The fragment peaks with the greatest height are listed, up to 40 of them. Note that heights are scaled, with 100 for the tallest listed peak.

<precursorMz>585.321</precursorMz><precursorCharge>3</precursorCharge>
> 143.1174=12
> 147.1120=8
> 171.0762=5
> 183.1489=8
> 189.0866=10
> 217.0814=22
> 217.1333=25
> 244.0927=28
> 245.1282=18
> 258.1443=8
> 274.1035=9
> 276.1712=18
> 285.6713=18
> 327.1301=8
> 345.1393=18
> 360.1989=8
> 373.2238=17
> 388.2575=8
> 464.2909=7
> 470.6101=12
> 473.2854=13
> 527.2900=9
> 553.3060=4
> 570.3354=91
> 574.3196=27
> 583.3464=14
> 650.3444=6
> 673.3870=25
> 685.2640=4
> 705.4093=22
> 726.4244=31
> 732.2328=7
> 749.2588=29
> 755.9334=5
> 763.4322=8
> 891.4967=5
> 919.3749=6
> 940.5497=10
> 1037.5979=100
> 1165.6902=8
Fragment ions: y1 147.11; y3 388.26; y5 574.32; y6 673.39; y9 940.55; y10 1037.60; y11 1165.69; y11++ 583.35; y13++ 705.41; y14++ 755.93; b3 244.09; b4 345.14; y2-NH3 258.14; b4-H2O 327.13; int(DT-CO) 189.09; int(DT) 217.08; int(PF-CO) 217.13; int(PF) 245.13; int(GDT) 274.10; int(FK) 276.17; int(PFK) 373.22
Rank 1: AGDTPFKPGPIVGELQK (confident, 99%)
Modifications: none; Monoisotopic mass: 1752.9410 Da; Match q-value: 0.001; Measured neutral mass: 1752.941 Da; Residues whose order the peaks leave open: A1-D3, P5-F6, G9-I11, G13-E14, L15-Q16

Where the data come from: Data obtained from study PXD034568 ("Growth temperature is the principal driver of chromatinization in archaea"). Anaerobic 10-day cultures pelleted; PreOmics iST kit lysis, sonication, Trypsin/LysC digestion; 100 µg loaded. Label-free DDA on Q Exactive with nano- or micro-flow C18 LC, positive mode, HCD top-12/top-10. Digestion: trypsin. Instrument used: Q Exactive. Fragmentation used: HCD.